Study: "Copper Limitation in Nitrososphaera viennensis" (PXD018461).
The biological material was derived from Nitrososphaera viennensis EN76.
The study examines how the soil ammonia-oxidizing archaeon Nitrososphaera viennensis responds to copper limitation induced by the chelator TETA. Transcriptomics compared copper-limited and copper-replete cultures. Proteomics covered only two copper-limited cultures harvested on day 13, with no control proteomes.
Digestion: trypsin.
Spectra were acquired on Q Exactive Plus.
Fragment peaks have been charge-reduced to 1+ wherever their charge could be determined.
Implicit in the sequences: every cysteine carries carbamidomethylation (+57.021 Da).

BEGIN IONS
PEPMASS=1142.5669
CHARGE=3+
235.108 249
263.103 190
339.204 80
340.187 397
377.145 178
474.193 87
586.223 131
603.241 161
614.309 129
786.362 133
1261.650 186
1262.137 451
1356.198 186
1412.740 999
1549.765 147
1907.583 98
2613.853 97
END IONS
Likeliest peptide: DFNPEISTPQISDTAFIHPFAVVIGDCHIGK
Match confidence: fairly confident
Mods: only the fixed ones
Error: +0.8 ppm
Bonds covered: 8 of 30
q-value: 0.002
Source protein: Carbonate dehydratase (NVIE_017960, A0A060HSC1)
Position in protein: 57-87
Species: Nitrososphaera viennensis
Cleavage: one end was not made by the enzyme
Residues the ladder does not order: D1-F2, I6-T8, P9-H18, P19-I24, G25-D26, C27-K31
Annotation:
m/z 235.108: a2+
m/z 263.103: b2+
m/z 339.204: PQI internal
m/z 340.187: PEI internal
m/z 377.145: b3+
m/z 474.193: b4+
m/z 603.241: b5+
m/z 614.309: y5+
m/z 786.362: y7+
m/z 1261.650: y23++
m/z 1412.740: y13+